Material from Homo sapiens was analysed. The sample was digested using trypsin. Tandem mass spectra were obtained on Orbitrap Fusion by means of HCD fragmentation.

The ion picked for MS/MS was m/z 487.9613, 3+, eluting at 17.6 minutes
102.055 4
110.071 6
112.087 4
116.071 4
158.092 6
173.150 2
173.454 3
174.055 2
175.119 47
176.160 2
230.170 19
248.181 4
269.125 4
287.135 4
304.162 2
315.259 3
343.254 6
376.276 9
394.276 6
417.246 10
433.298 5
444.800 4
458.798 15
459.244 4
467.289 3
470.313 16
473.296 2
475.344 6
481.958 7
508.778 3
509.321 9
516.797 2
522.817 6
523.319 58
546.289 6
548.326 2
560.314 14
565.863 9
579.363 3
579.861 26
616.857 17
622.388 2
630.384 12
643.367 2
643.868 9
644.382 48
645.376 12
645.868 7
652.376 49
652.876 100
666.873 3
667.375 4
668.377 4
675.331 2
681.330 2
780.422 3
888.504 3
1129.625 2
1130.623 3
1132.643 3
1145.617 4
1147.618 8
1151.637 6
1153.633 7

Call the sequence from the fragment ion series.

The precursor has m/z 487.9613 and charge 3+, which gives a neutral mass of 1460.862 Da.

Here is the y series, read from the C-terminus and starting from water plus a proton (19.018):
y1 175.119: +156.101 = R
y2 304.162: +129.043 = E
y3 417.246: +113.084 = L/I
y4 546.289: +129.043 = E
y5 675.331: +129.042 = E
From the last y ion to the whole peptide (MH+): 786.54 = a gap of unknown composition

These steps get as far as {786.54}EELER, leaving the gaps open. L = Leu or Ile.

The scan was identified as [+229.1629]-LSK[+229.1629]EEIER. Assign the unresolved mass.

The gap of 786.54 is [+229.1629]-LSK[+229.1629], calculated 786.537.
Peptide mass: 1460.860 Da (calculated).

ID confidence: confident, 99%
What each peak is:
102.055	imm. E
112.087	imm. R-17
158.092	y1-17
175.119	y1
230.170	whole tag
287.135	y2-17
304.162	y2
315.259	a1
343.254	b1
394.276	b3^2
417.246	y3
458.798	b4^2
481.958	p-18^3
516.797	y6^2
523.319	b5^2
546.289	y4
560.314	y7^2
579.861	b6^2
644.382	b7^2
675.331	y5